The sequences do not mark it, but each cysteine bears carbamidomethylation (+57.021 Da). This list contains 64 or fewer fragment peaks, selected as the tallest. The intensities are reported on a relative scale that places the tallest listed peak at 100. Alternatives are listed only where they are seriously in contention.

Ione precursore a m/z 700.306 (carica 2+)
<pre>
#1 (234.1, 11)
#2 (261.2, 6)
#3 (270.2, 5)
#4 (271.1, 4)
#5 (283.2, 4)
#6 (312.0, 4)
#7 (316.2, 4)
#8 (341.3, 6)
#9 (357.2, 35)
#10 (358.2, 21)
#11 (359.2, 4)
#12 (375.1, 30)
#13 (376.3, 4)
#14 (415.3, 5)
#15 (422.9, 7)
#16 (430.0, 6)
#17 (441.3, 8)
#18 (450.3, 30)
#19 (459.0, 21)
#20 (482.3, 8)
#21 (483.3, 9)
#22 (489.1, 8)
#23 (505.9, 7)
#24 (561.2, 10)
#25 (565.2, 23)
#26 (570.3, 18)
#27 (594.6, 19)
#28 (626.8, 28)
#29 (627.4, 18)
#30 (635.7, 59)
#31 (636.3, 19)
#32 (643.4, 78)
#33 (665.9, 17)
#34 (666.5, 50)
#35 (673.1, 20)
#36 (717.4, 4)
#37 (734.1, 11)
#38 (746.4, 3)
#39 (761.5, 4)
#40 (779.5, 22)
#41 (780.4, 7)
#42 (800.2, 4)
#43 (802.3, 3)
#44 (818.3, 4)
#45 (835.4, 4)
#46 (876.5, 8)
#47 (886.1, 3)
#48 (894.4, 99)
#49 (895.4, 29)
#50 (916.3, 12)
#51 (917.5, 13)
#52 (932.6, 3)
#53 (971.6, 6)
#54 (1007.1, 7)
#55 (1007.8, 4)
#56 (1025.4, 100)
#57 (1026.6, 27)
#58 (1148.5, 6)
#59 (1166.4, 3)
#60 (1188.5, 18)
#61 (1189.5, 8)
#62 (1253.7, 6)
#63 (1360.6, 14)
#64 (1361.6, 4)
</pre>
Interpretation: NPYMDLTDSESK (99%)
PTMs: none; Monoisotopic mass: 1398.5973 Da; Share of listed intensity explained: 60%; Bonds covered: 9 of 11; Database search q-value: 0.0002; Species: Bacillus subtilis; Stretches of unproven order: S9-E10, S11-K12
Fragment ions: y_2 at 234.1; b_3-H2O at 357.2; b_3 at 375.1; b_3 isotope at 376.3; y_4 at 450.3; b_4-NH3 at 489.1; y_5 at 565.2; y_10++ at 594.6; y_11++ at 643.4; y_6 at 666.5; b_6-NH3 at 717.4; y_7 at 779.5; y_7 isotope at 780.4; b_7-NH3 at 818.3; b_7 at 835.4; y_8-H2O at 876.5; y_8 at 894.4; y_8 isotope at 895.4; y_9 at 1025.4; y_9 isotope at 1026.6; b_10-H2O at 1148.5; b_10 at 1166.4; y_10 at 1188.5; y_10 isotope at 1189.5

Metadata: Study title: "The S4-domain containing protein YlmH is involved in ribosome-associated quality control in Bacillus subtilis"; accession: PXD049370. The biological material was derived from Bacillus subtilis subsp. subtilis str. 168. The protein sample was treated with trypsin for digestion. Instrument for these spectra: Q Exactive Plus. Fragment masses are of low resolution, good to about 0.5 m/z.